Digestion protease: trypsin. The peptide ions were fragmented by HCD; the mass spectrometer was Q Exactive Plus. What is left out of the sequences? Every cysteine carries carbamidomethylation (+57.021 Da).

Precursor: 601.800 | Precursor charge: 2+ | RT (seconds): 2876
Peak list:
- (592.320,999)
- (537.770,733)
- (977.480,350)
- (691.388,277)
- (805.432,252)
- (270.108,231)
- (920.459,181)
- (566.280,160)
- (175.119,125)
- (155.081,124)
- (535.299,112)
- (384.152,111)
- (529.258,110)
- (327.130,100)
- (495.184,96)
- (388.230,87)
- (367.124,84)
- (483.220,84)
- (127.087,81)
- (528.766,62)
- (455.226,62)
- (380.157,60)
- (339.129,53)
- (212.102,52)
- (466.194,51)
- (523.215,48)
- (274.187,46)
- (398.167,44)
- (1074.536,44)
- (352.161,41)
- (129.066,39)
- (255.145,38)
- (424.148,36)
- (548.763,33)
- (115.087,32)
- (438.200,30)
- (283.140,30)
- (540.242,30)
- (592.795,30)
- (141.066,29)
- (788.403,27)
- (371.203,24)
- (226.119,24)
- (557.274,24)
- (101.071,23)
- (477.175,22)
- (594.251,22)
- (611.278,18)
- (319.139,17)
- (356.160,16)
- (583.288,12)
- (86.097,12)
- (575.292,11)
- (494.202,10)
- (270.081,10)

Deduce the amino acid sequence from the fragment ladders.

Precursor m/z 601.800 at 2+ works out to 1201.585 Da neutral mass.

Take water plus a proton (19.018) as the start and read the y series from the C-terminus:
y1 175.119: +156.101 = R
y2 274.187: +99.068 = V
y3 388.230: +114.043 = N
y4 535.299: +147.069 = F
y5 592.320: +57.021 = G
y6 691.388: +99.068 = V
y7 805.432: +114.044 = N
y8 920.459: +115.027 = D
y9 977.480: +57.021 = G
y10 1074.536: +97.056 = P
Final y -> MH+: 128.06 = a gap that fits Q, or A + G (order open)

b series (read from the N-terminus; start 1.007, a proton):
b? 129.066: +128.059 = a gap that fits Q, or A + G (order open)
b? 226.119: +97.053 = P
b? 283.140: +57.021 = G
b? 398.167: +115.027 = D
b? 611.278: +213.111 = a gap that fits G + R, or N + V (order open)

These singly charged ions give only part of the sequence: [128.059]PGDNVGFNVR.

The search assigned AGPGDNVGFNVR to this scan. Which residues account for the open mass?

AG accounts for the 128.059 gap (calc. 128.059).
The whole peptide comes to 1201.584 Da, against 1201.585 measured.

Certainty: confident, 99%
Fragment assignments: 175.119 (y1) | 274.187 (y2) | 388.230 (y3) | 535.299 (y4) | 592.320 (y5) | 691.388 (y6) | 805.432 (y7) | 920.459 (y8) | 977.480 (y9) | 1074.536 (y10) | 537.770 (y10^2) | 566.280 (y11^2) | 129.066 (b2) | 226.119 (b3) | 283.140 (b4) | 398.167 (b5) | 611.278 (b7) | 371.203 (y3-17) | 575.292 (y5-17) | 788.403 (y7-17) | 528.766 (y10-18^2) | 529.258 (y10-17^2) | 557.274 (y11-18^2) | 380.157 (b5-18) | 494.202 (b6-18) | 495.184 (b6-17) | 594.251 (b7-17) | 101.071 (a2) | 255.145 (a4) | 592.795 (precursor-18^2) | 127.087 (internal GP-28) | 155.081 (internal GP) | 212.102 (internal GPG) | 270.108 (internal PGD) | 319.139 (internal GFN) | 327.130 (internal GPGD) | 384.152 (internal PGDN) | 483.220 (internal PGDNV) | 540.242 (internal PGDNVG)